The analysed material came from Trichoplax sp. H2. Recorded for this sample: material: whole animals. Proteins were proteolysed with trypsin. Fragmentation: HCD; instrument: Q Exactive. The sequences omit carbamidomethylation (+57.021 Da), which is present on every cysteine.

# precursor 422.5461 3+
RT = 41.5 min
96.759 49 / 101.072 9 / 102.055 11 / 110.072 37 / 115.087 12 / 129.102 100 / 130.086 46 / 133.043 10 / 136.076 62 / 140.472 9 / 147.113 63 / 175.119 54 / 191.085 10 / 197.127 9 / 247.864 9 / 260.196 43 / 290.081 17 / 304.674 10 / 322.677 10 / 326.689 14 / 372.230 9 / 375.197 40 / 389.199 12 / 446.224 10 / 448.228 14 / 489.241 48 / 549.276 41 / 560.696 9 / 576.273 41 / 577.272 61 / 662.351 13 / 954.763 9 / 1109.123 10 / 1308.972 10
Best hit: YRQELSNAER, confident
PTMs: none
Molecular formula: C52H84N18O19
Calculated mass: 1264.6160 Da
Precursor error: +0.4 ppm
Intensity explained: 44%
Bond coverage: 6 of 9
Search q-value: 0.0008
Protein match: Dynein heavy chain 10, axonemal (TRIADDRAFT_50643, B3S4F7)
Neutral mass: 1264.616 Da
Order taken from the database: Y1-Q3, A8-E9
Peak labels:
136.076  imm. Y
577.272  b4
175.119  y1
489.241  y4
576.273  y5
549.276  a4
375.197  y3
448.228  b3
389.199  b6++
102.055  imm. E
446.224  b7++
101.072  imm. Q